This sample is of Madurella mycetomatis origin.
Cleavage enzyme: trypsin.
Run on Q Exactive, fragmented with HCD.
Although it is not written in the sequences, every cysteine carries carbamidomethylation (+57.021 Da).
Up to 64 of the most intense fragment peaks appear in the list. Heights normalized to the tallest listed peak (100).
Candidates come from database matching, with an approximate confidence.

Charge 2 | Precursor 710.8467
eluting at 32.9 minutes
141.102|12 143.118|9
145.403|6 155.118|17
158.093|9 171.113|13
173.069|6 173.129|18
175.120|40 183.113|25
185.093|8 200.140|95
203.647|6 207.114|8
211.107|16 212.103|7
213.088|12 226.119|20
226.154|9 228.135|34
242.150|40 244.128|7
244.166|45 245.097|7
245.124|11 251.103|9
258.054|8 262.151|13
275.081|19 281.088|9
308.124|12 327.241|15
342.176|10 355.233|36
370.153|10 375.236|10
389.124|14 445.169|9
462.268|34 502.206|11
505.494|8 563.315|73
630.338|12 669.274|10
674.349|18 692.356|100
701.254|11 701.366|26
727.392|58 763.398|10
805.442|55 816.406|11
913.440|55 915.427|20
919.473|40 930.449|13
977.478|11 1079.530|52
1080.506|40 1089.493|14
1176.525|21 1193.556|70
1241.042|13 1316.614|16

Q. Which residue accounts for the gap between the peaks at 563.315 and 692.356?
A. That is a gap of 129.041, so it matches glutamate (E) (residue mass 129.043).

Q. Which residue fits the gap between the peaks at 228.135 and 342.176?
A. The residue matching the gap of 114.041 is asparagine (N), residue mass 114.043.

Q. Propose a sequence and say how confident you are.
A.
1. NLNCNIETSLSR: very high

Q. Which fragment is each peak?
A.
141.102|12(none) 143.118|9(none)
145.403|6(none) 155.118|17(none)
158.093|9(y1-NH3+) 171.113|13(none)
173.069|6(none) 173.129|18(none)
175.120|40(y1+) 183.113|25(none)
185.093|8(none) 200.140|95(a2+)
203.647|6(none) 207.114|8(none)
211.107|16(b2-NH3+) 212.103|7(none)
213.088|12(none) 226.119|20(none)
226.154|9(none) 228.135|34(b2+)
242.150|40(none) 244.128|7(none)
244.166|45(none) 245.097|7(none)
245.124|11(y2-NH3+) 251.103|9(none)
258.054|8(none) 262.151|13(y2+)
275.081|19(internal NC) 281.088|9(none)
308.124|12(none) 327.241|15(none)
342.176|10(b3+) 355.233|36(none)
370.153|10(none) 375.236|10(y3+)
389.124|14(internal NCN) 445.169|9(none)
462.268|34(y4+) 502.206|11(b4+)
505.494|8(none) 563.315|73(y5+)
630.338|12(none) 669.274|10(none)
674.349|18(y6-H2O+) 692.356|100(y6+)
701.254|11(none) 701.366|26(none)
727.392|58(none) 763.398|10(none)
805.442|55(y7+) 816.406|11(none)
913.440|55(none) 915.427|20(none)
919.473|40(y8+) 930.449|13(none)
977.478|11(none) 1079.530|52(y9+)
1080.506|40(none) 1089.493|14(none)
1176.525|21(y10-NH3+) 1193.556|70(y10+)
1241.042|13(none) 1316.614|16(none)

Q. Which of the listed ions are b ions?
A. b2, b3 and b4.

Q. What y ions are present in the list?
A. y1, y2, y3, y4, y5, y6, y7, y8, y9 and y10.